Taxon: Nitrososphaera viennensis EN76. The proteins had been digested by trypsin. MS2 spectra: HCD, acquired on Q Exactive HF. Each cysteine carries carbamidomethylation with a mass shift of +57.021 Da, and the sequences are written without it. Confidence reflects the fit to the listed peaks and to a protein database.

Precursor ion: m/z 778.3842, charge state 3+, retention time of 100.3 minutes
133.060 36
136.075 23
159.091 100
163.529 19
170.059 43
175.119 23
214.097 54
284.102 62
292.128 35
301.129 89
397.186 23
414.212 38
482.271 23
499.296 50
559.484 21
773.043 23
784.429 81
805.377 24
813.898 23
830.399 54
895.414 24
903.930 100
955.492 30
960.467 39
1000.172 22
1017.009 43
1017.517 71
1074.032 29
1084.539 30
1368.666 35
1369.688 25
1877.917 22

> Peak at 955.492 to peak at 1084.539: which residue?
The separation is 129.047, consistent with glutamate (E) at residue mass 129.043.

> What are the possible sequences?
WNLIYQFFHEGNPSTPLNR [0.99]

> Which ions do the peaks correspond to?
175.119: y(1); 499.296: y(4); 784.429: y(7); 955.492: y(9); 1084.539: y(10); 1368.666: y(12); 903.930: y(15)^2+; 960.467: y(16)^2+; 1017.009: y(17)^2+; 1074.032: y(18)^2+; 301.129: b(2); 414.212: b(3); 482.271: y(4)-17; 895.414: y(15)-17^2+; 284.102: b(2)-17; 397.186: b(3)-17; 292.128: internal-YQ; 136.075: imm(Y); 159.091: imm(W); 1017.517: y(17)^2+ isotope